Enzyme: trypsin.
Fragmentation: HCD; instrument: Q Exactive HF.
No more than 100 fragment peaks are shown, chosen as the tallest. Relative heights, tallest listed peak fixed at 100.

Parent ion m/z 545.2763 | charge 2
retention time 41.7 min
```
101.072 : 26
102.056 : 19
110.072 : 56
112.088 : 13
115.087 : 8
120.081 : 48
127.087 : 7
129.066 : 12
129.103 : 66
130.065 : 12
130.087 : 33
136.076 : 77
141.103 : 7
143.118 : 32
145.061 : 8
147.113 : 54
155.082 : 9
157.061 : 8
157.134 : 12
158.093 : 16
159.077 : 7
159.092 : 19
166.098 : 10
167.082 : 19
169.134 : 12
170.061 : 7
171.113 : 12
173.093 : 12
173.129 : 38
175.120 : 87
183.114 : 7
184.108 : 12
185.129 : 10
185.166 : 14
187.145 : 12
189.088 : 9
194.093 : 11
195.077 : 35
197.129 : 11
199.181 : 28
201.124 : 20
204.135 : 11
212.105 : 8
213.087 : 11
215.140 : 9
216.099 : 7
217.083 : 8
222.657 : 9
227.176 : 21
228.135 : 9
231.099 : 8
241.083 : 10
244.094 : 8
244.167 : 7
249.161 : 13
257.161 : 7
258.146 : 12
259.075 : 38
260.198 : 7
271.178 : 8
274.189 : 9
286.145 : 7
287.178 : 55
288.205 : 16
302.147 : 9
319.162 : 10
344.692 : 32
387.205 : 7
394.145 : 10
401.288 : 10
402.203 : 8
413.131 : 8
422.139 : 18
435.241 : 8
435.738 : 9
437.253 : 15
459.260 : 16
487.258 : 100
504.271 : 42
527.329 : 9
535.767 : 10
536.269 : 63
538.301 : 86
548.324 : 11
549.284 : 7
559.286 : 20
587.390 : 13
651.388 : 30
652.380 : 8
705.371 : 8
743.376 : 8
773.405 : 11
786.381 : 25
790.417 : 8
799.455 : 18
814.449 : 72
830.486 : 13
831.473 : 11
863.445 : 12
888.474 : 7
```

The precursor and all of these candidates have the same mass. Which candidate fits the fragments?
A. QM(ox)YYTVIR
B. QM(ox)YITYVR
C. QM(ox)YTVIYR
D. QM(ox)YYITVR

B, namely QM(ox)YITYVR. Number of matched b and y ions: 4 for A, 6 for B, 3 for C and 4 for D.

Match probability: 99%
Assigned peaks:
175.120	y1+
538.301	y4+
136.076	imm(Y)
814.449	y6+
536.269	prec-H2O++
259.075	b2-NH3+
651.388	y5+
101.072	a1+
422.139	b3-NH3+
158.093	y1-NH3+
437.253	y3+
112.088	imm(R-NH3)
274.189	y2+
212.105	b2-CH4SO+
257.161	y2-NH3+